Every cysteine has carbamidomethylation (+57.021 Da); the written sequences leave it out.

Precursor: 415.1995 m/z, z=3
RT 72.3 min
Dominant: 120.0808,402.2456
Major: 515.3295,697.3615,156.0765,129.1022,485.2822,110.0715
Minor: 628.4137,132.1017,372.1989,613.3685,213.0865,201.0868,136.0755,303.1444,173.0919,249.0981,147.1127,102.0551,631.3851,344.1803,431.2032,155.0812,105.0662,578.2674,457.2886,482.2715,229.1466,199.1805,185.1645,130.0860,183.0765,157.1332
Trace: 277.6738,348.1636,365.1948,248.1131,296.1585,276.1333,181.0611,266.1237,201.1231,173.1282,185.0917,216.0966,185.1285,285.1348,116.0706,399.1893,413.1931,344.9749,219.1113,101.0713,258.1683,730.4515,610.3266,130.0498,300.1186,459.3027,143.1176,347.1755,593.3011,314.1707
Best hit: QHVTEAFQFH
Probability correct: 99%
Mods: none
Theoretical neutral mass: 1242.5782 Da
Intensity explained: 28%
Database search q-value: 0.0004
Species: Homo sapiens
Termini: one end was not made by the enzyme
Matched peaks: 156.08 is y1, 303.14 is y2, 431.20 is y3, 578.27 is y4, 266.12 is b2, 365.19 is b3, 285.13 is y2-H2O, 413.19 is y3-H2O, 248.11 is b2-H2O, 249.10 is b2-NH3, 348.16 is b3-NH3, 101.07 is a1, 102.06 is Imm-E, 110.07 is Imm-H, 120.08 is Imm-F

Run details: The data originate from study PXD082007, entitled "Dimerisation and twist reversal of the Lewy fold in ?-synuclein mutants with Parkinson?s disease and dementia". The origin of the sample is Homo sapiens. The peptides result from digestion with trypsin. Precursor fragmentation: HCD.